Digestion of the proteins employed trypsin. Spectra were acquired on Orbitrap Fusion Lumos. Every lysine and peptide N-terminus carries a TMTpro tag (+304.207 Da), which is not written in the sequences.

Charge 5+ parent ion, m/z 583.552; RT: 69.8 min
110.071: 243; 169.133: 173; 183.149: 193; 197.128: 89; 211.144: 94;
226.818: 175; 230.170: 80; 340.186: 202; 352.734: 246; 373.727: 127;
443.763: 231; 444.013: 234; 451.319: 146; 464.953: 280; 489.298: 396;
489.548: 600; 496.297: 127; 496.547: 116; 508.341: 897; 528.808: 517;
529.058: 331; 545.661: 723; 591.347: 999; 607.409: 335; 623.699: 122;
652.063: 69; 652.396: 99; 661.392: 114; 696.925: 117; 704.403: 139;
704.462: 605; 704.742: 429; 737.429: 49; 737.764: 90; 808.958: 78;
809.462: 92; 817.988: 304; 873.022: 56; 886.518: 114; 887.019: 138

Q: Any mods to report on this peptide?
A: No, there is none to report.

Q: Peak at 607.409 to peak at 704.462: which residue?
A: The separation is 97.053, consistent with proline (P) at residue mass 97.053.

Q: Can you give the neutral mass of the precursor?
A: 2912.724 Da [(m/z − 1.00728) × 5].

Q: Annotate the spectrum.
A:
y1: 451.32
y2: 508.34
y3: 607.41
y4: 704.46
y4^2+: 352.73
b4^2+: 373.73
b7^2+: 696.93
b7^3+: 464.95
b9^2+: 817.99
b9^3+: 545.66
b10^2+: 886.52
b10^3+: 591.35
b11^3+: 623.70
b12^3+: 661.39
b13^3+: 704.40
b14^3+: 737.43
VP-CO internal: 169.13
PI-CO internal: 183.15
VP internal: 197.13
PI internal: 211.14
PIE internal: 340.19
H immonium: 110.07
b14^3+ M+1: 737.76
b10^2+ M+1: 887.02

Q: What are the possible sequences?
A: RGLDVKDLEHPIEVPVGK
Conf.: 0.99

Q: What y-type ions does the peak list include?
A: y1, y2, y3 and y4.

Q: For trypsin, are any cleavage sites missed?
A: Missed cleavage count: 2; located after R1 and K6.

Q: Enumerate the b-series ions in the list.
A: b4, b7, b9, b10, b11, b12, b13 and b14.